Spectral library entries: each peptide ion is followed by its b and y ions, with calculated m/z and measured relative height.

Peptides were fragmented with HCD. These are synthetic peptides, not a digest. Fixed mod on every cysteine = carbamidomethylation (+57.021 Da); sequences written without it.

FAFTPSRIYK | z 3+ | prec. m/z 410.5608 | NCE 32
147.11 10 y1
219.11 34 b2
310.18 5 y2
382.23 53 y6^2
423.26 1 y3
432.75 15 y7^2
506.28 2 y8^2
541.80 2 y9^2
579.36 2 y4
666.39 14 y5
763.45 100 y6
864.49 19 y7

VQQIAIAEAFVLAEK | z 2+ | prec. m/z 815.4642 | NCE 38
147.11 38 y1
228.13 100 b2
276.16 12 y2
347.19 25 y3
356.19 65 b3
460.28 40 y4
469.28 6 b4
540.31 8 b5
559.34 20 y5
706.41 15 y6
777.45 14 y7
906.49 13 y8
977.53 28 y9
1090.61 16 y10
1161.65 26 y11
1274.74 10 y12
1402.79 3 y13

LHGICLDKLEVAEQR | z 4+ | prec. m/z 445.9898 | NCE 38
175.12 39 y1
251.15 88 b2
252.13 2 y4^2
291.15 2 b5^2
303.18 100 y2
308.17 59 b3
421.26 23 b4
432.22 80 y3
469.25 8 b8^2
486.78 1 y8^2
503.26 82 y4
525.79 5 b9^2
536.28 1 b14^3
581.29 20 b5
590.31 5 b10^2
602.33 15 y5
694.37 11 b6
731.37 14 y6
809.40 20 b7
844.45 10 y7
937.49 4 b8

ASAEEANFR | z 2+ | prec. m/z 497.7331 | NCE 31
159.08 31 b2
175.12 11 y1
230.11 3 b3
322.19 10 y2
359.16 4 b4
418.70 1 y7^2
436.23 17 y3
507.27 59 y4
636.31 100 y5
765.35 77 y6
836.39 68 y7
923.42 13 y8